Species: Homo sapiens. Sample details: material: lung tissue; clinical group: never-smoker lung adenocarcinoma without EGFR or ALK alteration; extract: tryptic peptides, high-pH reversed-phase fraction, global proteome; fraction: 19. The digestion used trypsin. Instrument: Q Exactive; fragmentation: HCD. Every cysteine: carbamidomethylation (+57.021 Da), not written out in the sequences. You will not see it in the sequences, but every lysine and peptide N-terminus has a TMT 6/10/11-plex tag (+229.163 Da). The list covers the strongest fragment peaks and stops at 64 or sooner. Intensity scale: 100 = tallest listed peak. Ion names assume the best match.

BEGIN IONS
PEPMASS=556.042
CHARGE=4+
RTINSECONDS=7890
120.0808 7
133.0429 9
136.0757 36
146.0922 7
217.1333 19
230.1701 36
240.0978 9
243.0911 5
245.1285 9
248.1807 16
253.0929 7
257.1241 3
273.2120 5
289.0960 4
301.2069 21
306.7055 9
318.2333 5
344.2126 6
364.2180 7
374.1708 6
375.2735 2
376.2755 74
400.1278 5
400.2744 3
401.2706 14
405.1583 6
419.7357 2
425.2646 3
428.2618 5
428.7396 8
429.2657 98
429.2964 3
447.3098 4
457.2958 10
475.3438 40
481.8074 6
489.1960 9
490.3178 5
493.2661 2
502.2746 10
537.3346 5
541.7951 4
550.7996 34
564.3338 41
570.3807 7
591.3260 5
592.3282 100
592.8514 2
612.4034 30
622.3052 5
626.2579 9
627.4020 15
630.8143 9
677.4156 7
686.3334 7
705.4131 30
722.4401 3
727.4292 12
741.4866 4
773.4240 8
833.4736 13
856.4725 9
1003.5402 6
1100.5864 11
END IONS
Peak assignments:
| m/z | ion |
|---|---|
| 376.2755 | y1 +K |
| 475.3438 | y2 +V |
| 612.4034 | y3 +H |
| 306.7055 | y3 2+ |
| 727.4292 | y4 +D |
| 364.2180 | y4 2+ |
| 856.4725 | y5 +E |
| 428.7396 | y5 2+ |
| 1003.5402 | y6 +F |
| 502.2746 | y6 2+ |
| 1100.5864 | y7 +P |
| 550.7996 | y7 2+ |
| 630.8143 | y8 2+ +C |
| 301.2069 | b1 +A |
| 429.2657 | b2 +Q |
| 592.3282 | b3 +Y |
| 705.4131 | b4 +L |
| 833.4736 | b5 +Q |
| 419.7357 | y5-H2O 2+ |
| 493.2661 | y6-H2O 2+ |
| 541.7951 | y7-H2O 2+ |
| 622.3052 | y8-NH3 2+ |
| 686.3334 | y9-NH3 2+ |
| 273.2120 | a1 |
| 401.2706 | a2 |
| 564.3338 | a3 |
| 677.4156 | a4 |
| 217.1333 | int(PF-CO) |
| 245.1285 | int(PF) |
| 253.0929 | int(DH) |
| 257.1241 | int(QQ) |
| 289.0960 | int(QC) |
| 374.1708 | int(PFE) |
| 405.1583 | int(CPF) |
| 489.1960 | int(PFED) |
| 626.2579 | int(PFEDH) |
| 120.0808 | imm. F |
| 133.0429 | imm. C(cam) |
| 136.0757 | imm. Y |
| 230.1701 | tag ion |
Match: AQYLQQCPFEDHVK
ID confidence: 99%
Protein match: Albumin (ALB, P02768); Taxon: Homo sapiens; Precursor neutral mass: 2220.139 Da; Peptide ends: one end was not made by the enzyme; Residues whose order the peaks leave open: none